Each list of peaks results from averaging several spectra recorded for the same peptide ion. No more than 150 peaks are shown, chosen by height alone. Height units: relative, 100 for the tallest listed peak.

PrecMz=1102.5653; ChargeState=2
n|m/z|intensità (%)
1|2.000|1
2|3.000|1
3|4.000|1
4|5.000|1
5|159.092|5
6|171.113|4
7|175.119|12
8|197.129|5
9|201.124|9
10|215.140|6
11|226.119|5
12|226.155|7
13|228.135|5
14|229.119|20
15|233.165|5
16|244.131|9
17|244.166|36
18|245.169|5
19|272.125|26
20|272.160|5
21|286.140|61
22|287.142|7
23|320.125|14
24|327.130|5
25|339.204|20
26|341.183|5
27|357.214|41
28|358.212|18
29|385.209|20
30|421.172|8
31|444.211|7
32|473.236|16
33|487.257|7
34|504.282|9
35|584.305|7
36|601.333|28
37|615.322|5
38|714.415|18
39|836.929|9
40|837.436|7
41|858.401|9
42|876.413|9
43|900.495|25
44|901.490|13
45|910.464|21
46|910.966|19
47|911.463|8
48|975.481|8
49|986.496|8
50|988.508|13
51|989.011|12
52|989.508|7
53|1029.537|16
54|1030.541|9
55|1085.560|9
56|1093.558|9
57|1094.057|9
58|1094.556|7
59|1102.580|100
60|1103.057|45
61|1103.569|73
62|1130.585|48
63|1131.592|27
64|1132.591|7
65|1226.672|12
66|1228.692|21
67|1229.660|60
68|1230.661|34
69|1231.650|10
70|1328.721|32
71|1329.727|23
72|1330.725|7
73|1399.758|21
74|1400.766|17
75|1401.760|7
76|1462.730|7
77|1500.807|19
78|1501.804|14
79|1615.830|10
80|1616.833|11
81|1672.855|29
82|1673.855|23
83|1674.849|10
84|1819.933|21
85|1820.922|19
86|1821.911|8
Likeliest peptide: IDGVFGDTAVVTEWLKDNPK
Certainty: near certain, 99%
Alternative assignments: none
Chemical formula: C100H154N24O32
Theoretical neutral mass: 2203.1161 Da
Cleavages seen: 17 of 19
From protein: Putative ABC transporter arginine-binding protein 2 (artI, P30859)
Position in protein: 168-187
Residues whose order the peaks leave open: I1-D2, P19-K20
Marked peaks: 244.166 (y2); 358.212 (y3); 473.236 (y4); 601.333 (y5); 714.415 (y6); 900.495 (y7); 1029.537 (y8); 1130.585 (y9); 1229.660 (y10); 1328.721 (y11); 1399.758 (y12); 1500.807 (y13); 1615.830 (y14); 1672.855 (y15); 836.929 (y15^2); 1819.933 (y16); 910.464 (y16^2); 988.508 (y18^2); 229.119 (b2); 286.140 (b3); 385.209 (b4); 876.413 (b9); 975.481 (b10); 226.155 (y2-18); 341.183 (y3-17); 584.305 (y5-17); 858.401 (b9-18); 201.124 (a2); 357.214 (a4); 1093.558 (precursor-18^2); 1102.580 (precursor^2); 171.113 (AV internal); 244.131 (KD internal); 272.125 (DGV internal); 272.160 (TAV internal); 320.125 (FGD internal); 327.130 (DNP internal); 421.172 (FGDT internal); 159.092 (imm. W); 245.169 (y2 13C); 287.142 (b3 13C); 837.436 (y15^2 13C); 901.490 (y7 13C); 910.966 (y16^2 13C); 911.463 (y16^2 13C2); 989.011 (y18^2 13C); 989.508 (y18^2 13C2); 1030.541 (y8 13C); 1094.057 (precursor-18^2 13C); 1094.556 (precursor-18^2 13C2); 1131.592 (y9 13C); 1132.591 (y9 13C2); 1230.661 (y10 13C); 1231.650 (y10 13C2); 1329.727 (y11 13C); 1330.725 (y11 13C2); 1400.766 (y12 13C); 1401.760 (y12 13C2); 1501.804 (y13 13C); 1616.833 (y14 13C); 1673.855 (y15 13C); 1674.849 (y15 13C2); 1820.922 (y16 13C); 1821.911 (y16 13C2)

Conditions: Sample source (organism): Escherichia coli. Fragmentation | HCD.